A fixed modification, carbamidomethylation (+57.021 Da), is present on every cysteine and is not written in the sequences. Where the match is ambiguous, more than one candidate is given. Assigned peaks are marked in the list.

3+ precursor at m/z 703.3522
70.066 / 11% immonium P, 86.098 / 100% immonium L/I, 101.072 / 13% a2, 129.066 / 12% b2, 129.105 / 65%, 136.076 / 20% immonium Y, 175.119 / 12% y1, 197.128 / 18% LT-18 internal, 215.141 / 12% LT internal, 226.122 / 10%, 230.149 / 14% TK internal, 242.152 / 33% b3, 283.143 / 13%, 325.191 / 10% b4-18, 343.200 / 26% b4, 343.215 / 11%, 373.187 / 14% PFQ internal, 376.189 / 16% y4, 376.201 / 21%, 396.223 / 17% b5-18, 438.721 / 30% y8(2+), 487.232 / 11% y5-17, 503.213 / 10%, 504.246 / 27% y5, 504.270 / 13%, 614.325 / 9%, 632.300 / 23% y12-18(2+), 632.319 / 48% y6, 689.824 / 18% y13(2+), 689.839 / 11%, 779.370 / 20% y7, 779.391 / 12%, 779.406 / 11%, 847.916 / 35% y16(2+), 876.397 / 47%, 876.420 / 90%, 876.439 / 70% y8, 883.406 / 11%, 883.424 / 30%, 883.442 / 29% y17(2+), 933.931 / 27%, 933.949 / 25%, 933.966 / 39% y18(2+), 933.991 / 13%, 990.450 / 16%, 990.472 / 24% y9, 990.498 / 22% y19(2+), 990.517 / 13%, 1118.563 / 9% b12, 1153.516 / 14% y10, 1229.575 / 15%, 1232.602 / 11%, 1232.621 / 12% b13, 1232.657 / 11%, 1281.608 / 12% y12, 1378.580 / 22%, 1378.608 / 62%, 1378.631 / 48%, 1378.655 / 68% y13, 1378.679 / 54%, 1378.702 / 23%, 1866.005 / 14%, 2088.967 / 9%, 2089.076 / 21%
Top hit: GALTASTKPGAYNPFQQGSGR
Est. probability: 0.99
Elemental formula: C91H142N28O30 | Calculated mass: 2107.0447 Da | Intensity explained: 53% | Observed mass: 2107.035 Da | Order not shown by the fragments: G1-A2, S6-K8, G10-A11, G18-G20

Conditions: The sample material stems from Streptomyces globisporus. Recorded for this sample: material: mycelium; setting: rhizosphere isolate of wild medicinal plants; medium: ISP-4 broth; time: 3 days growth; extract: intracellular proteins, tryptic digest. The digest was prepared with trypsin. MS instrument: TripleTOF 5600.